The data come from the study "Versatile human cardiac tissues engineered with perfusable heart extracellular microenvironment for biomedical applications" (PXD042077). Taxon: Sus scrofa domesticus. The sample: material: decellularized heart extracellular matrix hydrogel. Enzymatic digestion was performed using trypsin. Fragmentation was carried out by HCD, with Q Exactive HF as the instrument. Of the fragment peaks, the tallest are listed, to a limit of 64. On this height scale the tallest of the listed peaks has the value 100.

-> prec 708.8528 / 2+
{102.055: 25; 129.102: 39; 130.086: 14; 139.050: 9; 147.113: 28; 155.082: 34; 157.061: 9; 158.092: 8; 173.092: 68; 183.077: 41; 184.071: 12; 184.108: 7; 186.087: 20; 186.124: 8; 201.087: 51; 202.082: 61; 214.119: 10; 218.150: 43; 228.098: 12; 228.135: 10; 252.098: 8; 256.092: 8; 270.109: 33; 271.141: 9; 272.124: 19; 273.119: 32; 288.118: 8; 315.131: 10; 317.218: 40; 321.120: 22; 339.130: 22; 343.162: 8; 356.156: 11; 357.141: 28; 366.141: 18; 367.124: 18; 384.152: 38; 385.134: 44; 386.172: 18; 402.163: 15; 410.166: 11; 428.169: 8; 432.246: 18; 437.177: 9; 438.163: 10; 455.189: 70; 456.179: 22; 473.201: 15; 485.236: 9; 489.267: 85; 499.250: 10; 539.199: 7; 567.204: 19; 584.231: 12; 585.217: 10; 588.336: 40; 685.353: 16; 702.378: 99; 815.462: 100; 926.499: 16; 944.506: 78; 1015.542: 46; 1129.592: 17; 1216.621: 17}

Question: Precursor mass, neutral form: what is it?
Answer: 1415.691 Da; that is (m/z − 1.00728) times 2.

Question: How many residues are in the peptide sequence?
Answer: Its length is 14 residues.

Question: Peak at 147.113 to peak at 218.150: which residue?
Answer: Gap of 71.037 observed, consistent with residue mass 71.037 for alanine (A).

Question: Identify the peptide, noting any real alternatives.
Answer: EASNAEINVGDVAK
Chance of being right: 0.99

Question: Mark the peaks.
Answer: [(102.055, "a1"), (129.102, "y1-18"), (130.086, "y1-17"), (147.113, "y1"), (158.092, "int NA-28"), (173.092, "a2"), (183.077, "b2-18"), (184.071, "int SN-18"), (186.087, "int NA"), (186.124, "int NV-28"), (201.087, "b2"), (202.082, "int SN"), (214.119, "int NV"), (218.150, "y2"), (228.135, "int IN"), (270.109, "b3-18"), (271.141, "int NVG"), (272.124, "int VGD"), (273.119, "int ASN"), (288.118, "b3"), (315.131, "int NAE"), (317.218, "y3"), (343.162, "int GDVA"), (384.152, "b4-18"), (385.134, "b4-17"), (402.163, "b4"), (432.246, "y4"), (455.189, "b5-18"), (473.201, "b5"), (489.267, "y5"), (584.231, "b6-18"), (585.217, "b6-17"), (588.336, "y6"), (685.353, "y7-17"), (702.378, "y7"), (815.462, "y8"), (926.499, "y9-18"), (944.506, "y9"), (1015.542, "y10"), (1129.592, "y11"), (1216.621, "y12")]

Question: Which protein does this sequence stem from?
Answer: Titin (A0A8D0P1X1), residues 3581 to 3594 (other genes whose proteins hold it: 17).

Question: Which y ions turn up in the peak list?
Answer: y1, y2, y3, y4, y5, y6, y7, y8, y9, y10, y11 and y12.